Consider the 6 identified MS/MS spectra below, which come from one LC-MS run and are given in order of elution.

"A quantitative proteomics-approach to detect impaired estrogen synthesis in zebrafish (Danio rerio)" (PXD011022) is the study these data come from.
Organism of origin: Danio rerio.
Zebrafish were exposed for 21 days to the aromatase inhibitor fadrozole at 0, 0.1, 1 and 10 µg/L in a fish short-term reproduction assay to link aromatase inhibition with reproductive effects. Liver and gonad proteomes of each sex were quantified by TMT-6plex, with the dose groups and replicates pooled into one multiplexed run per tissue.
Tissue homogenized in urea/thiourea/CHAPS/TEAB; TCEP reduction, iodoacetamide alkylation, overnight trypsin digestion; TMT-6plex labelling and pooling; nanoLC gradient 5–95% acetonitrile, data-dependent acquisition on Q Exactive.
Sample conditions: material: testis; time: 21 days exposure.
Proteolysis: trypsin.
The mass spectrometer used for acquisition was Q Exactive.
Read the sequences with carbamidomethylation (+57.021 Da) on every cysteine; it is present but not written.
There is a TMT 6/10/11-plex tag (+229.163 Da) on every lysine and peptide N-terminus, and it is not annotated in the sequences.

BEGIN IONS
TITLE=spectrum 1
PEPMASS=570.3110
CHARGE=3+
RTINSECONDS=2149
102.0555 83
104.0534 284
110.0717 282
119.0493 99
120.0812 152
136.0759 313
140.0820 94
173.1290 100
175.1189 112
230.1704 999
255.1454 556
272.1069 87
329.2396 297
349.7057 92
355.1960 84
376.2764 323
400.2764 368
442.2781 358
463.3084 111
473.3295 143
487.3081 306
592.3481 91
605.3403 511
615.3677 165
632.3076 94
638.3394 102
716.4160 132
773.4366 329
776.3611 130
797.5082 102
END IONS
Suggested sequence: VASQTGMTVYGLPR
Match confidence: 0.99
From protein: Calponin (cnn1b, A0A0R4IGU0) | Organism: Danio rerio | Precursor neutral mass: 1707.911 Da | Order not shown by the fragments: M7-V9, G11-P13
Fragment annotation:
| m/z | ion |
|---|---|
| 104.0534 | imm. M |
| 136.0759 | imm. Y |
| 175.1189 | y1 |
| 230.1704 | whole tag |
| 255.1454 | y2-NH3 |
| 329.2396 | b1 |
| 400.2764 | b2 |
| 442.2781 | y4 |
| 487.3081 | b3 |
| 605.3403 | y5 |
| 615.3677 | b4 |
| 716.4160 | b5 |
| 773.4366 | b6 |

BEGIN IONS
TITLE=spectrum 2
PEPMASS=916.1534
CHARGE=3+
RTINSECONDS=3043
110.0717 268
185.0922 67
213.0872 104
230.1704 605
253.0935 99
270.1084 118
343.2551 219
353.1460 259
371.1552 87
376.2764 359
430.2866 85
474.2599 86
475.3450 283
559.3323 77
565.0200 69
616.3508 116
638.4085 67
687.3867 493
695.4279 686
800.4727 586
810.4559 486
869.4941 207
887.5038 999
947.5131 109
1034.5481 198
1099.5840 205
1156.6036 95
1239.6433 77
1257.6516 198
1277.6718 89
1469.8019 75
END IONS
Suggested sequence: ISEGALSPDGTVLATASHDGYVK
Match confidence: 0.99
From protein: Enhancer of mRNA-decapping protein 4 (edc4, Q1LUT1) | Organism: Danio rerio | Precursor neutral mass: 2745.438 Da | Order not shown by the fragments: P8-D9, V12-L13, A14-A16
Fragment annotation:
| m/z | ion |
|---|---|
| 110.0717 | imm. H |
| 185.0922 | internal-SP |
| 213.0872 | internal-PD |
| 230.1704 | whole tag |
| 253.0935 | internal-HD |
| 270.1084 | internal-PDG |
| 343.2551 | b1 |
| 371.1552 | internal-PDGT |
| 376.2764 | y1 |
| 430.2866 | b2 |
| 474.2599 | y6 2+ |
| 475.3450 | y2 |
| 559.3323 | b3 |
| 616.3508 | b4 |
| 638.4085 | y3 |
| 687.3867 | b5 |
| 695.4279 | y4 |
| 800.4727 | b6 |
| 810.4559 | y5 |
| 869.4941 | b7-H2O |
| 887.5038 | b7 |
| 947.5131 | y6 |
| 1034.5481 | y7 |
| 1099.5840 | b9 |
| 1156.6036 | b10 |
| 1239.6433 | b11-H2O |
| 1257.6516 | b11 |
| 1277.6718 | y10 |
| 1469.8019 | b13 |

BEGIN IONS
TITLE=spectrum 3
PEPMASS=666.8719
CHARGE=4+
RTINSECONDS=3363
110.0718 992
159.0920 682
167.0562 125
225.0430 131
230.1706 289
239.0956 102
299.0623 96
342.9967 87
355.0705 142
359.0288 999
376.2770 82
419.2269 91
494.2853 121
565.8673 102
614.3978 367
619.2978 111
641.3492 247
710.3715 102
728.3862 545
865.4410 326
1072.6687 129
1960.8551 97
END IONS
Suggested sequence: TYFSHWADLSPGSGPVKK
Match confidence: 0.90
From protein: Hemoglobin subunit alpha (hbaa1, Q90487) | Organism: Danio rerio | Precursor neutral mass: 2663.458 Da | Order not shown by the fragments: T1-Y2, W6-D8, L9-S10, G12-K17
Fragment annotation:
| m/z | ion |
|---|---|
| 110.0718 | imm. H |
| 159.0920 | imm. W |
| 230.1706 | whole tag |
| 376.2770 | y1 |
| 494.2853 | b2 |
| 565.8673 | y7 2+ |
| 614.3978 | y8 2+ |
| 619.2978 | b8 2+ |
| 641.3492 | b3 |
| 710.3715 | b4-H2O |
| 728.3862 | b4 |
| 865.4410 | b5 |

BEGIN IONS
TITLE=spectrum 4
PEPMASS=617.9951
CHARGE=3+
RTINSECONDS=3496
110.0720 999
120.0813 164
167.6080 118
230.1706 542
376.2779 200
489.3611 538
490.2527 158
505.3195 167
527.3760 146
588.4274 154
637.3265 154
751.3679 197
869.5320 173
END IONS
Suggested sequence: MEFNFNDHVLK
Match confidence: 0.99
From protein: Cochlin isoform X1 (coch, A0AC58HMA5) | Organism: Danio rerio | Precursor neutral mass: 1850.963 Da | Order not shown by the fragments: M1-E2, F5-H8
Fragment annotation:
| m/z | ion |
|---|---|
| 110.0720 | imm. H |
| 120.0813 | imm. F |
| 230.1706 | whole tag |
| 376.2779 | y1 |
| 489.3611 | y2 |
| 490.2527 | b2 |
| 588.4274 | y3 |
| 637.3265 | b3 |
| 751.3679 | b4 |

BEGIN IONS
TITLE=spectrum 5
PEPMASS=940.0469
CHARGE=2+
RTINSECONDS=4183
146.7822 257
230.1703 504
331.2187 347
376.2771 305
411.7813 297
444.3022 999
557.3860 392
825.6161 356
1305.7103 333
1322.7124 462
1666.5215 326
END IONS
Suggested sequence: TLLPSLEASSQFK
Match confidence: 0.90
From protein: E1 ubiquitin-activating enzyme (uba1, A0A8M2B975) | Organism: Danio rerio | Precursor neutral mass: 1878.079 Da | Order not shown by the fragments: P4-F12
Fragment annotation:
| m/z | ion |
|---|---|
| 230.1703 | whole tag |
| 331.2187 | b1 |
| 376.2771 | y1 |
| 444.3022 | b2 |
| 557.3860 | b3 |
| 1322.7124 | y10 |

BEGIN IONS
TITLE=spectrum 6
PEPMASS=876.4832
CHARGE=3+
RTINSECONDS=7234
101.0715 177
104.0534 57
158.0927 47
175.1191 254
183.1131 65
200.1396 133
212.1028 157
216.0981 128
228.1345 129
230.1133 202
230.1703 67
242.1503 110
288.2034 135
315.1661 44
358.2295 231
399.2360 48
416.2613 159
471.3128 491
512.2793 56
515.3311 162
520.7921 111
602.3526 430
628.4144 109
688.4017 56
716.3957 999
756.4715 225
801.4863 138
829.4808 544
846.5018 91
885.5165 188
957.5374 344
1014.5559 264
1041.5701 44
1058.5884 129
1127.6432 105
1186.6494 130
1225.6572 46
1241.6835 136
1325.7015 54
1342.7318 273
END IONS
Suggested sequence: QLMNLQTQVTNLEEQIVQLR
Match confidence: 0.99
From protein: Keratin 15 (krt15, B0UYS0) | Organism: Danio rerio | Precursor neutral mass: 2626.428 Da | Order not shown by the fragments: none
Fragment annotation:
| m/z | ion |
|---|---|
| 101.0715 | imm. Q |
| 104.0534 | imm. M |
| 158.0927 | y1-NH3 |
| 175.1191 | y1 |
| 200.1396 | internal-NL-CO |
| 212.1028 | internal-QT-H2O |
| 216.0981 | internal-TN |
| 228.1345 | internal-NL |
| 230.1133 | internal-QT |
| 230.1703 | whole tag |
| 242.1503 | internal-LQ |
| 288.2034 | y2 |
| 315.1661 | internal-VTN |
| 358.2295 | b1 |
| 399.2360 | y3-NH3 |
| 416.2613 | y3 |
| 471.3128 | b2 |
| 515.3311 | y4 |
| 602.3526 | b3 |
| 628.4144 | y5 |
| 688.4017 | a4 |
| 716.3957 | b4 |
| 756.4715 | y6 |
| 801.4863 | a5 |
| 829.4808 | b5 |
| 885.5165 | y7 |
| 957.5374 | b6 |
| 1014.5559 | y8 |
| 1041.5701 | b7-NH3 |
| 1058.5884 | b7 |
| 1127.6432 | y9 |
| 1186.6494 | b8 |
| 1241.6835 | y10 |
| 1325.7015 | y11-NH3 |
| 1342.7318 | y11 |